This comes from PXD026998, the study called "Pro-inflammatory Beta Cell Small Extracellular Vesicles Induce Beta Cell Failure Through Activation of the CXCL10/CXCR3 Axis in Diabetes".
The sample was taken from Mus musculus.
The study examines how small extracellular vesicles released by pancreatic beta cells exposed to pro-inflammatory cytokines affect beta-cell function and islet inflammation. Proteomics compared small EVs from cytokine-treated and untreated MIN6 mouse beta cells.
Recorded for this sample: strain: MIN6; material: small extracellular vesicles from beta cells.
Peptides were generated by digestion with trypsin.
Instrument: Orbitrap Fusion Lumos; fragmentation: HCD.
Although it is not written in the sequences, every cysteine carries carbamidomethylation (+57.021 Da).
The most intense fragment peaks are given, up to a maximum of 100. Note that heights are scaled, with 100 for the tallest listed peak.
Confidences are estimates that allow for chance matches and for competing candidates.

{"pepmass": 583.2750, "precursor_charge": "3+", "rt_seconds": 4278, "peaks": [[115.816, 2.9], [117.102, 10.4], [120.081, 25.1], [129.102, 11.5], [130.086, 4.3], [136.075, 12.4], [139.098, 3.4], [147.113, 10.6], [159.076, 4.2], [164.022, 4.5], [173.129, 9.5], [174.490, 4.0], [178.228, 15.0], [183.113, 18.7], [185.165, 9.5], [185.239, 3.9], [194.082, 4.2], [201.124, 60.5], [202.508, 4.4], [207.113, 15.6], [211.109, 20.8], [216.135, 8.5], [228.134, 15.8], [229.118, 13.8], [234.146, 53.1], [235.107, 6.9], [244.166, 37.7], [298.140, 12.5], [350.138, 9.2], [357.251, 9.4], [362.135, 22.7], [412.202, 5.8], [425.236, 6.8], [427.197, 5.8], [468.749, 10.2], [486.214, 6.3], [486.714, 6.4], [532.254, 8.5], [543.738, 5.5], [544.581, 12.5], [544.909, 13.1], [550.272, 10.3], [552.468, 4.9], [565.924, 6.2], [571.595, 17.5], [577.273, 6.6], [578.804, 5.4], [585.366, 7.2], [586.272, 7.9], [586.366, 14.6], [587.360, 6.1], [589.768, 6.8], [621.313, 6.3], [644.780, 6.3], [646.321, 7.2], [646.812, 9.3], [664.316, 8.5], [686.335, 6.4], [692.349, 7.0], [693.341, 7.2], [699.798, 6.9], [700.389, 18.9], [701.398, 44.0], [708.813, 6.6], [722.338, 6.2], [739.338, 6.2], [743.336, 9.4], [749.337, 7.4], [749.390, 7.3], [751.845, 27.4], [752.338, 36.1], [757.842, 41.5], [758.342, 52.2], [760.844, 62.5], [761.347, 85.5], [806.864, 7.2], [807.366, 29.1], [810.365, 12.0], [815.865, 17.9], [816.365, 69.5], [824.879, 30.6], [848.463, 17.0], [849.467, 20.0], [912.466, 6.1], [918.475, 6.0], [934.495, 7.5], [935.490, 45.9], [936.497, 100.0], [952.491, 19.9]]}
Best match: VQNDIDIYSLTVDSK and a calcium ion in place of two protons (+37.947 Da), position not fixed by the fragments (confidence 90%)
Source protein: Inter-alpha-trypsin inhibitor heavy chain H4 (ITIH4, Q3T052) | Location: 30-44 | Observed mass: 1746.803 Da
Fragment annotation:
129.102 y1-H2O
130.086 y1-NH3
136.075 imm. Y
147.113 y1
211.109 b2-NH3
216.135 y2-H2O
228.134 b2
234.146 y2
532.254 y5-NH3
577.273 prec-H2O+++
589.768 y10++
646.321 y11++
749.390 y7
751.845 y13-H2O++
752.338 y13-NH3++
760.844 y13++
761.347 y13++ iso1
815.865 y14-H2O++
816.365 y14-NH3++
824.879 y14++
912.466 y8